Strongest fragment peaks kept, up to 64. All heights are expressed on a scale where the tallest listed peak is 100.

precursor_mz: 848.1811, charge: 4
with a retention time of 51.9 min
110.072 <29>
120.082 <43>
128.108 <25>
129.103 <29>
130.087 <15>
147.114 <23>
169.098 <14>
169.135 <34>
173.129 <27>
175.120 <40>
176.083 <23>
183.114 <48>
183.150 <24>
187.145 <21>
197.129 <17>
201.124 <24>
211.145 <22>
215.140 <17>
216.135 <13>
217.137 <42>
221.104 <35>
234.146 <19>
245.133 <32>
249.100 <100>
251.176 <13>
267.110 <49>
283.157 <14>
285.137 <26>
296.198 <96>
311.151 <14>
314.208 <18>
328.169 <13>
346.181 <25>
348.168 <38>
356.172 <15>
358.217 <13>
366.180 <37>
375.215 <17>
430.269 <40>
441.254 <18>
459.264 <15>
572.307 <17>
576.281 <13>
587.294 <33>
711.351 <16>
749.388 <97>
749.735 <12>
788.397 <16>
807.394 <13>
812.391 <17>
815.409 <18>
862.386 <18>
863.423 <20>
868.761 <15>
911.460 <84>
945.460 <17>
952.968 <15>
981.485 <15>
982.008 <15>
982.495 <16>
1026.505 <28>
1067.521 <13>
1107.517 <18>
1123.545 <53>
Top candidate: VTLMLLDQNN[Deamidated]REHVIDAFRPDVTSSSFQR, 0.35; VTLMLLDQN[Deamidated]NREHVIDAFRPDVTSSSFQR, 0.30; VTLMLLDQ[Deamidated]NNREHVIDAFRPDVTSSSFQR, 0.20; VTLMLLDQNNREHVIDAFRPDVTSSSFQR isolated at M+1, 0.05
Protein's organism: Homo sapiens
Precursor neutral mass: 3388.695 Da
Fragment ions, taking the likeliest candidate: imm H at 110.072, imm F at 120.082, a2 at 173.129, y1 at 175.120, b2-H2O at 183.114, b2 at 201.124, b3-H2O at 296.198, b3 at 314.208, int. TLM-H2O at 328.169, int. TLM at 346.181, int. EHV-H2O at 348.168, y6 2+ at 356.172, int. LML at 358.217, int. EHV at 366.180, int. AFR at 375.215, int. TLML at 459.264, y6 at 711.351, y13 2+ at 749.388, y7 at 812.391, y15 2+ at 863.423, y22 3+ at 868.761, y8 at 911.460, y17 2+ at 981.485, b17 2+ at 982.495, y9 at 1026.505, y10 at 1123.545

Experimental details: The sample was obtained from Homo sapiens. Protease used: trypsin. The fragments were produced by HCD.